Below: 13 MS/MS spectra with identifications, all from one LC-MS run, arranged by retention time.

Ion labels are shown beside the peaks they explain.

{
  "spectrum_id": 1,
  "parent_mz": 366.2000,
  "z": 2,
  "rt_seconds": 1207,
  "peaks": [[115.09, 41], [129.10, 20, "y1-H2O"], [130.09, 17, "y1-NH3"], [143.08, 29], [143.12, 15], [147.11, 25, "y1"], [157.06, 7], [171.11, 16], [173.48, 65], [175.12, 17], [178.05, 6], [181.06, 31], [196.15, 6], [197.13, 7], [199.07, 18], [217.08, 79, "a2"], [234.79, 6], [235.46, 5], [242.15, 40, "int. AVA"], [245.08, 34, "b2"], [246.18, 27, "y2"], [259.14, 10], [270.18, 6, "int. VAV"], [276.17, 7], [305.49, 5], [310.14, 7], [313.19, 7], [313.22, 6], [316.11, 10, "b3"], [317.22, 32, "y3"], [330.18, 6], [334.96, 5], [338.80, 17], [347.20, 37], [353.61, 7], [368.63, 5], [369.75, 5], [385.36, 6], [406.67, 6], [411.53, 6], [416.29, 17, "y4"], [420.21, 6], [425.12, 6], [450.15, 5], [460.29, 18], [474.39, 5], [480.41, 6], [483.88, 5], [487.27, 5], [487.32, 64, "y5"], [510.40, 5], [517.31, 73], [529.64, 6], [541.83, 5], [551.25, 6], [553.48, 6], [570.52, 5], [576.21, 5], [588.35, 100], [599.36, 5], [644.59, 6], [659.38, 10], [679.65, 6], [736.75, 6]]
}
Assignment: DEAVAVK - 0.99
Intensity explained: 34% | From protein: Obg-like ATPase 1 (CHLRE_13g562150v5, A0A2K3CYZ7) | Neutral mass: 730.385 Da

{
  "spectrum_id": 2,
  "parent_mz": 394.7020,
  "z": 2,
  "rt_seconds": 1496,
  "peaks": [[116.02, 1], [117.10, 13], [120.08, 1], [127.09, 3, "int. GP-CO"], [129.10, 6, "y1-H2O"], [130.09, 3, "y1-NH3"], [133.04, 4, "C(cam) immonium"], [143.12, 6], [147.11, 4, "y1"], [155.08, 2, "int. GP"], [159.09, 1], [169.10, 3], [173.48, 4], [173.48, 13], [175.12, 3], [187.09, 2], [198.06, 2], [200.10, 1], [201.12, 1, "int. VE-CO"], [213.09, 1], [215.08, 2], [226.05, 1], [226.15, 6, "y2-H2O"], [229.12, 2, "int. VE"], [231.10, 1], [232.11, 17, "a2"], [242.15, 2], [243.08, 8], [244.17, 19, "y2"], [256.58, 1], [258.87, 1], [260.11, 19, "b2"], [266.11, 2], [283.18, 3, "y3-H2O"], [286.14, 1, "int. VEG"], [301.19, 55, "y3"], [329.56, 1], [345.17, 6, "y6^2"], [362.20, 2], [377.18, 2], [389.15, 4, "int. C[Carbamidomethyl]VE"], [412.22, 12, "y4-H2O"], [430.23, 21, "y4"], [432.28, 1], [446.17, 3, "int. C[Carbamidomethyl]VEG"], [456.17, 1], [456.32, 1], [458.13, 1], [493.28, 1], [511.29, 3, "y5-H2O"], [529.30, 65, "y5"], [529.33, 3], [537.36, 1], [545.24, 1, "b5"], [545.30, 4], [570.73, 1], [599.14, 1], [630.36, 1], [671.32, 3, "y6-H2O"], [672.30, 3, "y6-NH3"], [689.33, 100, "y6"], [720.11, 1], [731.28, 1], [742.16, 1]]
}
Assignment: VC[Carbamidomethyl]VEGPK - 0.99
Intensity explained: 79% | From protein: Malonyl-CoA:ACP transacylase (MAT) domain-containing protein (CHLRE_14g621650v5, A0A2K3CY26) | Neutral mass: 787.389 Da

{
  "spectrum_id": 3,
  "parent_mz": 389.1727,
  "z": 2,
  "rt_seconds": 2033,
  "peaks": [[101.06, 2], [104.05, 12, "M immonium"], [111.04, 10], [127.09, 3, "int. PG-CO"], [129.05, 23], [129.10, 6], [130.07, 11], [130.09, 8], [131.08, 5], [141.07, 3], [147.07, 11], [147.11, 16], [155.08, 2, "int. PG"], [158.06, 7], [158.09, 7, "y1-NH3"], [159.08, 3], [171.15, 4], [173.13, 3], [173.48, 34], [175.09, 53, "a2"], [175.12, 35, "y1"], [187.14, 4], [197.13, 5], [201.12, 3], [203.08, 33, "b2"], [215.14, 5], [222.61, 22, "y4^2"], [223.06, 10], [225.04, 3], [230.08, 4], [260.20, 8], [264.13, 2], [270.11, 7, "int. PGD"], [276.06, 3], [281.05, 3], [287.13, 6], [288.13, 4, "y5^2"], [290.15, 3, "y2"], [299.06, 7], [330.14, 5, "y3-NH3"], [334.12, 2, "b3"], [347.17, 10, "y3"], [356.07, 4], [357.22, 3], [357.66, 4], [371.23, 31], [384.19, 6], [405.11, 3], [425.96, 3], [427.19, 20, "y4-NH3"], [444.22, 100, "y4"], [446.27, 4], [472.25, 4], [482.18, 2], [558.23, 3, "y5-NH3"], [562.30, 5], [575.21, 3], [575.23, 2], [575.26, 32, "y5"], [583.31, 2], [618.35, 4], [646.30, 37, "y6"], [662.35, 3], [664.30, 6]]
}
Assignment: MAMPGDR - 0.99
Intensity explained: 57% | From protein: Elongation factor Tu, chloroplastic (tufA, P17746) | Neutral mass: 776.331 Da

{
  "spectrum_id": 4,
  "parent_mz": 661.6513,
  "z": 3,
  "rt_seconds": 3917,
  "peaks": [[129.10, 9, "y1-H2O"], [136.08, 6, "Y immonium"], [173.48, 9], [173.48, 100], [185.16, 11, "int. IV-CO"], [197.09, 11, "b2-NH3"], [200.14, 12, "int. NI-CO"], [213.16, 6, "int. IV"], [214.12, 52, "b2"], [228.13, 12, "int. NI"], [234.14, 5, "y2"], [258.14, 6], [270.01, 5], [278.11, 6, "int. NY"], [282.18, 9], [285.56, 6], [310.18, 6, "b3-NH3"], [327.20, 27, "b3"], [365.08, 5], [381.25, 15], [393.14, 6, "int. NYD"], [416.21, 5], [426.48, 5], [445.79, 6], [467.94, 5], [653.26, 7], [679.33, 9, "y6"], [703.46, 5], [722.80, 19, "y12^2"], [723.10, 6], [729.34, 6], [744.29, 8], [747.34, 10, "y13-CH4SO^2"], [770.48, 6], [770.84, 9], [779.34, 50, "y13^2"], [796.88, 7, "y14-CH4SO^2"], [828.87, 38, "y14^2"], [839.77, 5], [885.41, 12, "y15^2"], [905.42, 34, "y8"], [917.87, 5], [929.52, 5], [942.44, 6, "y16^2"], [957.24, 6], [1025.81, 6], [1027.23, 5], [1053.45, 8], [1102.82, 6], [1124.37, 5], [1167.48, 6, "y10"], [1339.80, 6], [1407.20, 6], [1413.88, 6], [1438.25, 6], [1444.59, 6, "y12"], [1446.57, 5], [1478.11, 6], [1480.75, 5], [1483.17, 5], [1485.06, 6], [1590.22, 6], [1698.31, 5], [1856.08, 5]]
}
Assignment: VNIVINYDM[Oxidation]PESDDKSK - 0.99
Intensity explained: 52% | From protein: RNA helicase (CHLRE_17g719000v5, A8JIJ1) | Neutral mass: 1981.932 Da

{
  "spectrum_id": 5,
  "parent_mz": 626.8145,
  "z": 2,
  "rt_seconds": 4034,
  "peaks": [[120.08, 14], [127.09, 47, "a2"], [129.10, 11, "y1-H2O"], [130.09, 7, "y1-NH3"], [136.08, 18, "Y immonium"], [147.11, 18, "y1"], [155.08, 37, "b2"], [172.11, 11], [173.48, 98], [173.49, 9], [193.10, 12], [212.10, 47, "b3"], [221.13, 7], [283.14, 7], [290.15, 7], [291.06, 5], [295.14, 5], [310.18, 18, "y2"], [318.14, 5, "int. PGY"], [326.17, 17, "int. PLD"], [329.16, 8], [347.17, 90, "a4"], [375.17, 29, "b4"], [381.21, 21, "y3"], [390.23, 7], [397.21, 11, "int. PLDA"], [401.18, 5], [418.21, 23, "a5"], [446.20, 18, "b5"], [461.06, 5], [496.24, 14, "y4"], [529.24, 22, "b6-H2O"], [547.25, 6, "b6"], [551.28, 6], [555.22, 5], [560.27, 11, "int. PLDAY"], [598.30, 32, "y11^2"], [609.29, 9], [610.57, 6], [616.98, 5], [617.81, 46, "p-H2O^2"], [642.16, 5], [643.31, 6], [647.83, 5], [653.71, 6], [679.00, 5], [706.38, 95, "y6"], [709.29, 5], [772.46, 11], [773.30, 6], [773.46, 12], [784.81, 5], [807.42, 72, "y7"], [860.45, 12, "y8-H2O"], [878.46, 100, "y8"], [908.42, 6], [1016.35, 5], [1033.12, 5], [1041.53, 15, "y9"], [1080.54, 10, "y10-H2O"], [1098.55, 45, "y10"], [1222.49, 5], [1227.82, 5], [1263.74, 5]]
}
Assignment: GPGYATPLDAYK - 0.99
Intensity explained: 73% | From protein: Uncharacterized protein (CHLRE_03g166050v5, A8IFC8) | Neutral mass: 1251.614 Da

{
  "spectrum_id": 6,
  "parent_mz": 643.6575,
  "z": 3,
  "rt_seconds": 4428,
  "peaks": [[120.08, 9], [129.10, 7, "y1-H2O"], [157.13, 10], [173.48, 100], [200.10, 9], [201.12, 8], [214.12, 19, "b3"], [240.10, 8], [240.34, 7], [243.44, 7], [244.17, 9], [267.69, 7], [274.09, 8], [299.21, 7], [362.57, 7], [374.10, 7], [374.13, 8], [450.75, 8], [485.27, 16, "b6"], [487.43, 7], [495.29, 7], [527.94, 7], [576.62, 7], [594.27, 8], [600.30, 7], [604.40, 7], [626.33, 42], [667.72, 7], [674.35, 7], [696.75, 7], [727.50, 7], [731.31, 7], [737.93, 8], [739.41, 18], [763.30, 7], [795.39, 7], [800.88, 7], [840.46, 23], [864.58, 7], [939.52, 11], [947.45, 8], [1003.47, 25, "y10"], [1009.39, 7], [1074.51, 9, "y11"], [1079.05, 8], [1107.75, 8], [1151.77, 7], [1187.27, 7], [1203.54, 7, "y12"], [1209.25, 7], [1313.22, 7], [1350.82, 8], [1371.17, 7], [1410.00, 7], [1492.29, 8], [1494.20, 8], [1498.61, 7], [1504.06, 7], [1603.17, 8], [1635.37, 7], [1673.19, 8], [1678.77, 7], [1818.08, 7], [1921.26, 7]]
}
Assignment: AAAISALQEAGGDENAALEK - 0.90
Intensity explained: 12% | From protein: E2 ubiquitin-conjugating enzyme (CHLRE_01g046850v5, A0A2K3E7S5) | Neutral mass: 1927.951 Da

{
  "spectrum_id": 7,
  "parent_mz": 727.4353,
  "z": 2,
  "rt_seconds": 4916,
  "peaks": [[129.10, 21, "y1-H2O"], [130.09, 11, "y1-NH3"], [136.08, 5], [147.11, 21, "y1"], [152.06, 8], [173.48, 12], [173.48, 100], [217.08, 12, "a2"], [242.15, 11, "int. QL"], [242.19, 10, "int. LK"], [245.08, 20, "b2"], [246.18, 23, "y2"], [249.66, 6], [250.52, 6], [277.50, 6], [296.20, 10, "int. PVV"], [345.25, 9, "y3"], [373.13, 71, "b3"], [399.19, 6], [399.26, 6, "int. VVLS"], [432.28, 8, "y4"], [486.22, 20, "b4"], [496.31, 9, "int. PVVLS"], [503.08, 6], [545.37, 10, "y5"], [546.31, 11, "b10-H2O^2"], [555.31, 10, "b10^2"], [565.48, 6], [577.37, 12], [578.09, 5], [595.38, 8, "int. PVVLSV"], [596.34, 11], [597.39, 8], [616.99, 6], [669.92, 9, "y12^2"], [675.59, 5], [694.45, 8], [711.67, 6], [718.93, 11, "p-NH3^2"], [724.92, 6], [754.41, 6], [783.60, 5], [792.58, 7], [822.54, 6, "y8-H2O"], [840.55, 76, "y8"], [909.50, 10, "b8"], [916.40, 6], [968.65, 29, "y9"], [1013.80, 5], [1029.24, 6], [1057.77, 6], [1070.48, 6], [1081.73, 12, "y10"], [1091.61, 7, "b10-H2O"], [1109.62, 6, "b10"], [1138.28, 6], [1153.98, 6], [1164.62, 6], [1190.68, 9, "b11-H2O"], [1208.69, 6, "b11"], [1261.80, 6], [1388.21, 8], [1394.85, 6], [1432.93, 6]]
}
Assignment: DEQLKPVVLSVVK - 0.99
Intensity explained: 60% | From protein: Aspartate aminotransferase (CHLRE_02g097900v5, A8I263) | Neutral mass: 1452.856 Da

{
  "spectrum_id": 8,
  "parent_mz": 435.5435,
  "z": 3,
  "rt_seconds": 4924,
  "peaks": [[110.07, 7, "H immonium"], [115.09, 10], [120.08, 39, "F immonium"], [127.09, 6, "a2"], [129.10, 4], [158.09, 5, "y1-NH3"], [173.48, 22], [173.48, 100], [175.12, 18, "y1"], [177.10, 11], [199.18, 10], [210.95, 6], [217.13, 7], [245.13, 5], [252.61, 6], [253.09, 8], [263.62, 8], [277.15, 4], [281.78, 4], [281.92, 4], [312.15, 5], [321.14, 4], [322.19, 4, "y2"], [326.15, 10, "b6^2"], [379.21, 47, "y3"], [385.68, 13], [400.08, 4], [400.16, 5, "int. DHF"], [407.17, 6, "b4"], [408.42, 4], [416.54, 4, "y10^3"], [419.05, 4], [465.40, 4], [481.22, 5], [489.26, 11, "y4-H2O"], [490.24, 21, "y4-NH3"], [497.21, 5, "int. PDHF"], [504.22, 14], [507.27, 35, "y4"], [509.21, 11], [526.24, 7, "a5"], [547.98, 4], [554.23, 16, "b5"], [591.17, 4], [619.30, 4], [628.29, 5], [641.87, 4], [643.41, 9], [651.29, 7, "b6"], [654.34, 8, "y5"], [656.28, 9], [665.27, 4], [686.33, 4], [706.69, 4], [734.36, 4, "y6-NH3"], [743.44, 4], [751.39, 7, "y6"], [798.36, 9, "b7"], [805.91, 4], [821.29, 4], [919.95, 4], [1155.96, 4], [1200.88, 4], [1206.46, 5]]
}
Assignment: GPDHFPFQGFR - 0.99
Intensity explained: 44% | From protein: NADP-dependent glyceraldehyde-3-phosphate dehydrogenase (CHLRE_12g556600v5, A0A2K3D5S6) | Neutral mass: 1303.609 Da

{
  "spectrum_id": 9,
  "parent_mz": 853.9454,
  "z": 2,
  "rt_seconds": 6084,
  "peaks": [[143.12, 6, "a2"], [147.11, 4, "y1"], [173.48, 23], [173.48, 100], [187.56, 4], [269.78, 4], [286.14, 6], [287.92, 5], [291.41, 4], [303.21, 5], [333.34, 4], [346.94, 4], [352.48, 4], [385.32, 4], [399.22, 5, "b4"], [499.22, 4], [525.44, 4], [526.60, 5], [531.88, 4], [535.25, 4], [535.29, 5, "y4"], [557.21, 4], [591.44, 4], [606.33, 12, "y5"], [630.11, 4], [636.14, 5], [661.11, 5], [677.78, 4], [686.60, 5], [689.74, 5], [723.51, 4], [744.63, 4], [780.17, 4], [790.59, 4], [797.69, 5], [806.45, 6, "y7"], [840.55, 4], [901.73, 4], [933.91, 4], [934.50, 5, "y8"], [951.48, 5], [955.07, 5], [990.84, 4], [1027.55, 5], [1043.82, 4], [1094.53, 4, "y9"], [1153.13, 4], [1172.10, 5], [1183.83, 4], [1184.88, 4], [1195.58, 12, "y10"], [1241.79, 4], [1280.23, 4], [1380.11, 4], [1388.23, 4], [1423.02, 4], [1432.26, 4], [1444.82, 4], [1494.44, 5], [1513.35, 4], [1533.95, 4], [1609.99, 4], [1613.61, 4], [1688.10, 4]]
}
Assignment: GLLDLTC[Carbamidomethyl]QTVAQM[Oxidation]IK - 0.90
Intensity explained: 14% | From protein: SKP1-like protein (CHLRE_12g501200v5, A8IJ79) | Neutral mass: 1705.876 Da

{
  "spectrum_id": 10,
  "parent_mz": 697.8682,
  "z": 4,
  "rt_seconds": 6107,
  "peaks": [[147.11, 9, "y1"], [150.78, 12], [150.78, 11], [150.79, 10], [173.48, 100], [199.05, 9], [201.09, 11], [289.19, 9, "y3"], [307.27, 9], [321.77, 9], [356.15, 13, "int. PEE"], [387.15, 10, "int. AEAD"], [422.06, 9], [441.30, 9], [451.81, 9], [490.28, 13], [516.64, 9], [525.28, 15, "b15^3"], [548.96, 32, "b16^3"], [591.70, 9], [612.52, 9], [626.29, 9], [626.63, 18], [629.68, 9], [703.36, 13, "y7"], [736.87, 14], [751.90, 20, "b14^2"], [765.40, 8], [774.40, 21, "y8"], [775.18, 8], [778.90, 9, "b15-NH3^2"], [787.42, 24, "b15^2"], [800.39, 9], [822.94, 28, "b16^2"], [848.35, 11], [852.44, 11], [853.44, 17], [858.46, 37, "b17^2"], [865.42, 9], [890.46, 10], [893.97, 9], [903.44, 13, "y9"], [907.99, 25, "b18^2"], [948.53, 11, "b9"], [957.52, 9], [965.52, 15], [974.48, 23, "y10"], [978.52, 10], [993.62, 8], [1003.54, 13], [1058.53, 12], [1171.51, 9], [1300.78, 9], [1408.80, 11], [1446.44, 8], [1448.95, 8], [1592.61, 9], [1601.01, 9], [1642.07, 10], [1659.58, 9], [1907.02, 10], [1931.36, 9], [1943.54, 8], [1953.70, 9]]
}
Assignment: RLNPEAGPLKPEEAAAAVAEAEADVAAK - 0.90
Intensity explained: 36% | From protein: Maltose O-acetyltransferase (CHLRE_10g454150v5, A0A2K3DBE2) | Neutral mass: 2787.444 Da

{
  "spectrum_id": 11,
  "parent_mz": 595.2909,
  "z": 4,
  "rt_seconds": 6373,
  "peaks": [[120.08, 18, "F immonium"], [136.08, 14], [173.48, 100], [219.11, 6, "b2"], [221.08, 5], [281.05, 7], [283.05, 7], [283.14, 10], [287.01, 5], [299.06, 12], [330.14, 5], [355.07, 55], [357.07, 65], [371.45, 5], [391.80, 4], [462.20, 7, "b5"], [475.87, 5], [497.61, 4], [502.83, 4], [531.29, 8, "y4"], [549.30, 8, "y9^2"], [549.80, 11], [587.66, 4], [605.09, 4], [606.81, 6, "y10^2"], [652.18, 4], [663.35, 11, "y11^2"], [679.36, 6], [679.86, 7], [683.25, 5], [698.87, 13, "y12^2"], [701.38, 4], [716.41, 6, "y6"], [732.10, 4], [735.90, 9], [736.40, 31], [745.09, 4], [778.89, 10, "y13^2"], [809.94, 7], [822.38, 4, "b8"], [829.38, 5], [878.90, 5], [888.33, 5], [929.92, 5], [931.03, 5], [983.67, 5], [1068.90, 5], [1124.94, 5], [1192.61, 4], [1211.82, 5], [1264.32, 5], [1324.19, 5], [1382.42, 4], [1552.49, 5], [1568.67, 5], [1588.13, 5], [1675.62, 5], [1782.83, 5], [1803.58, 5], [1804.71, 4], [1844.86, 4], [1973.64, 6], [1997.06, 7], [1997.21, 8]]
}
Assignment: FADAGFNVC[Carbamidomethyl]AIDPFHGKPWTK - 0.90
Intensity explained: 15% | From protein: Dienelactone hydrolase domain-containing protein (CHLRE_16g679800v5, A0A2K3CV50) | Neutral mass: 2377.134 Da

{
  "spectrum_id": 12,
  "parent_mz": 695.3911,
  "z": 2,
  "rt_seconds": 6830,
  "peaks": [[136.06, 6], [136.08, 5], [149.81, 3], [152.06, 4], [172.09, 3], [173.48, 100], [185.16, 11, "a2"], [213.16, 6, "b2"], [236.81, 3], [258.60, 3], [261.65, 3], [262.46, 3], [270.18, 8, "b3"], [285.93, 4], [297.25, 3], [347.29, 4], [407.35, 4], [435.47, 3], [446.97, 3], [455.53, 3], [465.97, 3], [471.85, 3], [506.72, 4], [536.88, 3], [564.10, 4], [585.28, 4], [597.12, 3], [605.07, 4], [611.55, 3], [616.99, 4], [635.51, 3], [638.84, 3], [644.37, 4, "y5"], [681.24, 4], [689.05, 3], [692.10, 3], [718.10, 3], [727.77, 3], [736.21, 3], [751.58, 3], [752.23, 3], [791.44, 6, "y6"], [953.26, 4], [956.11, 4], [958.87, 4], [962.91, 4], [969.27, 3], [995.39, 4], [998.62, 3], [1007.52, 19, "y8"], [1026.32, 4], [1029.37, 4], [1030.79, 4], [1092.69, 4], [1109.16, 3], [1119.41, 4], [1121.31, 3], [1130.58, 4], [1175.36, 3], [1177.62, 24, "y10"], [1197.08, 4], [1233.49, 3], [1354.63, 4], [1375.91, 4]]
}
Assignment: VLGLSEFNELLR - 0.90
Intensity explained: 21% | From protein: Haloacid dehalogenase-like hydrolase (CHLRE_13g578900v5, A0A2K3D079) | Neutral mass: 1388.768 Da

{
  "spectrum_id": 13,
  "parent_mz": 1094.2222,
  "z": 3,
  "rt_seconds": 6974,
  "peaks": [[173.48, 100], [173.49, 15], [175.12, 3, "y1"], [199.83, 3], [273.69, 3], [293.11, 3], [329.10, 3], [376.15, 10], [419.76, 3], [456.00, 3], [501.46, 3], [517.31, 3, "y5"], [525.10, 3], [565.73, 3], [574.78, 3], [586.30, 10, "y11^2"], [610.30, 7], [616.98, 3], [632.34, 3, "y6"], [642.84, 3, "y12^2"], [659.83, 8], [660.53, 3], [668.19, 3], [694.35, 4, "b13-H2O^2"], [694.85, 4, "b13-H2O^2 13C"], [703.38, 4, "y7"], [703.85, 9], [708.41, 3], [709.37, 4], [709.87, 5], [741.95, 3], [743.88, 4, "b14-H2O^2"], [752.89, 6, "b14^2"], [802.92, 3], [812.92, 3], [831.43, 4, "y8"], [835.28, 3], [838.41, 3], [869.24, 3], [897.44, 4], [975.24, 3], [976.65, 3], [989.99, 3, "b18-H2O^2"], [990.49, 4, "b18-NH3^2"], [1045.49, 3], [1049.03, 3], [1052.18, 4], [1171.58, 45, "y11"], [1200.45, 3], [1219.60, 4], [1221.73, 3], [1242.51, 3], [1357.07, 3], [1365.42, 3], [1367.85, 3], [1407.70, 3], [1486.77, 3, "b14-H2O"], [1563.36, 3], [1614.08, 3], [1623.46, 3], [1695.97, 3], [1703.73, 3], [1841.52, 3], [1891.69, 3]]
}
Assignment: SVPADLHTLENVEVVYETLPGWQADISAAR - 0.90
Intensity explained: 27% | From protein: Adenylosuccinate synthetase, chloroplastic (PURA, A8IW34) | Neutral mass: 3279.645 Da

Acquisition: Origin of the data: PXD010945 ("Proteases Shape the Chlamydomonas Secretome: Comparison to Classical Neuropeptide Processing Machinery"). organism=Chlamydomonas reinhardtii. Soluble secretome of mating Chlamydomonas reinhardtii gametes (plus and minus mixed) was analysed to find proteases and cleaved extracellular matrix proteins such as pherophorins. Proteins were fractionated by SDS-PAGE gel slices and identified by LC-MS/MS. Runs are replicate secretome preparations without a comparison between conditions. Recorded for this sample: material: soluble secretome of mating gametes; extract: SDS-PAGE gel slice, tryptic digest. Proteolytic enzyme: trypsin. The mass spectrometer used was Orbitrap Fusion, with HCD as the fragmentation method.